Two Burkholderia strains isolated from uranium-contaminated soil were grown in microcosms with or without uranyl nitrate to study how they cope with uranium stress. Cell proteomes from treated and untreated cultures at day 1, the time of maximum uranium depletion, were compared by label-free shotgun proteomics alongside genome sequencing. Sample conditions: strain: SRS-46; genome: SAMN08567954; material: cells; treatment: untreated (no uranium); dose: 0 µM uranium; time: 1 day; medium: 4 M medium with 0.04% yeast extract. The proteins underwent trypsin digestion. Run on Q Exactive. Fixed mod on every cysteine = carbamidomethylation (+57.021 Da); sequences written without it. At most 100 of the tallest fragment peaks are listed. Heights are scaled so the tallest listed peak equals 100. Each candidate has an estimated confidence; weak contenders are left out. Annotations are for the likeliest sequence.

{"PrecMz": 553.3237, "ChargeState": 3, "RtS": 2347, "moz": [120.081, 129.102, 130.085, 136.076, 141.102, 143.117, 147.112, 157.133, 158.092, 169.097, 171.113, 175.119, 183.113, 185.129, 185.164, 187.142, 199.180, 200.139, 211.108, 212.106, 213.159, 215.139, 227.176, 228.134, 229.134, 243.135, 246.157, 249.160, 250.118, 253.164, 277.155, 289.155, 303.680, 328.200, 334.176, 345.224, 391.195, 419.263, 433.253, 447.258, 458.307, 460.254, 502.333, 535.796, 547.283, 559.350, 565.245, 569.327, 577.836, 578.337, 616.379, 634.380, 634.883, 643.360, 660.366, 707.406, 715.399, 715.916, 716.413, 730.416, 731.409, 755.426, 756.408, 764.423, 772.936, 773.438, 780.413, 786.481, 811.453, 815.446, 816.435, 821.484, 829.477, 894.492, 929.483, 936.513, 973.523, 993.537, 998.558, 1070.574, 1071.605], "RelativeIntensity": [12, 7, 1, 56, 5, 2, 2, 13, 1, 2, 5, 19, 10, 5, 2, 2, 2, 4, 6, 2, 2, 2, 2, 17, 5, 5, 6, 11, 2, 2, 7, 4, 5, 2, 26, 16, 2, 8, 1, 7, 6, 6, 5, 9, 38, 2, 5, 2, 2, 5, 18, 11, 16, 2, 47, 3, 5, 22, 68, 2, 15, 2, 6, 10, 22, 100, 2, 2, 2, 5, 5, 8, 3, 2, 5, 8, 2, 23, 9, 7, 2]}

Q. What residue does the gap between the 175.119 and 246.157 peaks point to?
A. Between the peaks lies a gap of 71.038, matching alanine (A), for which the residue mass is 71.037.

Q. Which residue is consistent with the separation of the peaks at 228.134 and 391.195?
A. The separation is 163.061, consistent with tyrosine (Y) at residue mass 163.063.

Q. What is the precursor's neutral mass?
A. 1656.949 Da, the result of (m/z minus 1.00728) times 3.

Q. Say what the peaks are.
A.
immonium Y	136.076
y1-NH3	158.092
y1	175.119
a2	200.139
b2-NH3	211.108
b2	228.134
y2-NH3	229.134
y2	246.157
y3-NH3	328.200
y3	345.224
b3	391.195
internal YLR	433.253
y4	458.307
y5	559.350
y11-NH3++	569.327
y11++	577.836
y6	616.379
y12++	634.380
y12++ iso1	634.883
b5-NH3	643.360
y13-NH3++	707.406
y13++	715.916
y7	731.409
y14-NH3++	764.423
y14++	772.936
b7-NH3	811.453
p++	829.477
y10	998.558

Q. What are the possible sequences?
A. INYLRPAVN[Deamidated]GTLVAR - confident